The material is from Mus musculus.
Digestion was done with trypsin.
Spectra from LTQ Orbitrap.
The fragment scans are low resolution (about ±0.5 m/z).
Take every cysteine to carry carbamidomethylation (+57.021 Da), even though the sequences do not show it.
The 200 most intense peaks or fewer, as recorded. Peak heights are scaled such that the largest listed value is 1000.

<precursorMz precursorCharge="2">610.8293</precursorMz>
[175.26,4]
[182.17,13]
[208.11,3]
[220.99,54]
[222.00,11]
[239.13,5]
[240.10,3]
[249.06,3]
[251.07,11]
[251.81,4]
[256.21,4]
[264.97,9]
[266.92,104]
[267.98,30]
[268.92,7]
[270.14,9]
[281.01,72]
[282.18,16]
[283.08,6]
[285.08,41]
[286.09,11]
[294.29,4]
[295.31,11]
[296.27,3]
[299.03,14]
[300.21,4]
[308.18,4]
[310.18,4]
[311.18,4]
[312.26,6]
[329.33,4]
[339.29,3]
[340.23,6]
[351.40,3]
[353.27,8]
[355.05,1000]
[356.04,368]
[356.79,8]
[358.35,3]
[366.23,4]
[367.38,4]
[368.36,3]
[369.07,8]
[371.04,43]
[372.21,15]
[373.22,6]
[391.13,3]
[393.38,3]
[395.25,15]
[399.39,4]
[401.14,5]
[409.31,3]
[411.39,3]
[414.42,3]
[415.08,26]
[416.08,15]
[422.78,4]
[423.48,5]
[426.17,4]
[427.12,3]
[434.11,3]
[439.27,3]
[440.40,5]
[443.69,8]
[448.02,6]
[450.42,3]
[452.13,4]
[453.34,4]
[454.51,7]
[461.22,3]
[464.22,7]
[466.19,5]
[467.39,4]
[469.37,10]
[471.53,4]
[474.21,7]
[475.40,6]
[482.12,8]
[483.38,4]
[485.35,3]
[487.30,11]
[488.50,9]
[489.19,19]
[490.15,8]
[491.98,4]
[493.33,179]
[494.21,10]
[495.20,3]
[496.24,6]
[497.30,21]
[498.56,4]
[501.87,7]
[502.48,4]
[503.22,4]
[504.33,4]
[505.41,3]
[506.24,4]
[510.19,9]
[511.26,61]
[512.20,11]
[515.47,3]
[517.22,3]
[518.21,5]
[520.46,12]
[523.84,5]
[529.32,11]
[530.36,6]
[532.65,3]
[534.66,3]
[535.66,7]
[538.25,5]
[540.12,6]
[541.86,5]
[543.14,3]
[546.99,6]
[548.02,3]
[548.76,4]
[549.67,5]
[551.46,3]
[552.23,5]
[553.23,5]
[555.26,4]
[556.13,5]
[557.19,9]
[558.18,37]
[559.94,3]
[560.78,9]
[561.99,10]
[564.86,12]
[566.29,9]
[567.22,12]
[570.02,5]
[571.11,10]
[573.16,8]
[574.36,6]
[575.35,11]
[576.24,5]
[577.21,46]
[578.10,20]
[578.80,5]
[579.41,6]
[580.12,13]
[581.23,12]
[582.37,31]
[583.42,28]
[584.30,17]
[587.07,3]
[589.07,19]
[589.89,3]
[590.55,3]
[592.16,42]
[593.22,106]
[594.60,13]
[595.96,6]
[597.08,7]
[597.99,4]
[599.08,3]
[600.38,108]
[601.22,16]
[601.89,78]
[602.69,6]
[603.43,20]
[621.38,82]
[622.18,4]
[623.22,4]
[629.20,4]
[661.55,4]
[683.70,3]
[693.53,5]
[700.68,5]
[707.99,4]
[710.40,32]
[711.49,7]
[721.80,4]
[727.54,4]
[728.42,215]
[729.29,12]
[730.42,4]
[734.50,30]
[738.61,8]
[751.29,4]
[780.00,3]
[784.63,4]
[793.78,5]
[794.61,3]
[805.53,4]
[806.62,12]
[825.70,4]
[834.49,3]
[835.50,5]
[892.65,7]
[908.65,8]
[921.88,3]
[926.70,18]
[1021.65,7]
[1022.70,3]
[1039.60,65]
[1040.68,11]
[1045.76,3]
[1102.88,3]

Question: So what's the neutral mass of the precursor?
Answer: By the relation M = (m/z − 1.00728) × 2, M is 1219.644 Da.

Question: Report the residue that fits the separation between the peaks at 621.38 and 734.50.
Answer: Between the peaks lies a gap of 113.12, matching leucine or isoleucine (L/I), for which the residue mass is 113.08.

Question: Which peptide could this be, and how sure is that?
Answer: VTQGTLQPTLY (prob. 99%)

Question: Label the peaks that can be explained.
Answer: y4 (493.33); y4 isotope (494.21); b6-H2O (582.37); b6 (600.38); b6 isotope (601.22); prec-H2O^2 (601.89); y5 (621.38); b7-H2O (710.40); b7-H2O isotope (711.49); b7 (728.42); b7 isotope (729.29); y6 (734.50); b10 (1039.60); b10 isotope (1040.68)

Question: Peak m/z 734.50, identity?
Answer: The peak at m/z 734.50 is assigned to y6, which represents the last 6 residues (LQPTLY), charge 1+.

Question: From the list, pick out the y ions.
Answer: y4, y5 and y6.